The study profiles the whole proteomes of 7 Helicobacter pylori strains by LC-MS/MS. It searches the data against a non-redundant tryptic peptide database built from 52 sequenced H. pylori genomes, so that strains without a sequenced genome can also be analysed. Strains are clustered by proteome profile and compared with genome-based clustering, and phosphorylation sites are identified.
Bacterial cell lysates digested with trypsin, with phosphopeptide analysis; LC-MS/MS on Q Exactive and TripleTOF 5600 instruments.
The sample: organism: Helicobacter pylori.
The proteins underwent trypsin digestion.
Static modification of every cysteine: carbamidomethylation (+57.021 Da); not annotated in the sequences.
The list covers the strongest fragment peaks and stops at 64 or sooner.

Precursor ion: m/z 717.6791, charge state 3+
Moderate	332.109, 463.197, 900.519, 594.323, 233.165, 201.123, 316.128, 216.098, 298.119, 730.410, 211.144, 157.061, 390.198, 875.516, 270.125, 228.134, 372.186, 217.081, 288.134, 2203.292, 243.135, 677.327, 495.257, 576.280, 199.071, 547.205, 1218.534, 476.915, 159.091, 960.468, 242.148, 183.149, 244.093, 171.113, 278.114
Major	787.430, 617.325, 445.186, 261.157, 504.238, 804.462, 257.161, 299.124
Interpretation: EWFLESQTDDIGLINENK (uncertain); EWFLESQTDDLGLINENK (outside chance)
Measured neutral mass: 2150.015 Da
Matched peaks (first sequence):
261.157	y2 +NK
390.198	y3 +E
504.238	y4 +N
617.325	y5 +I
730.410	y6 +L
787.430	y7 +G
900.519	y8 +I
316.128	b2 +EW
463.197	b3 +F
576.280	b4 +L
372.186	y3-H2O
298.119	b2-H2O
445.186	b3-H2O
288.134	a2
171.113	internal IG
199.071	internal ES-H2O
216.098	internal SQ
217.081	internal ES
228.134	internal IN
243.135	internal LE
244.093	internal NE
332.109	internal TDD
159.091	immonium W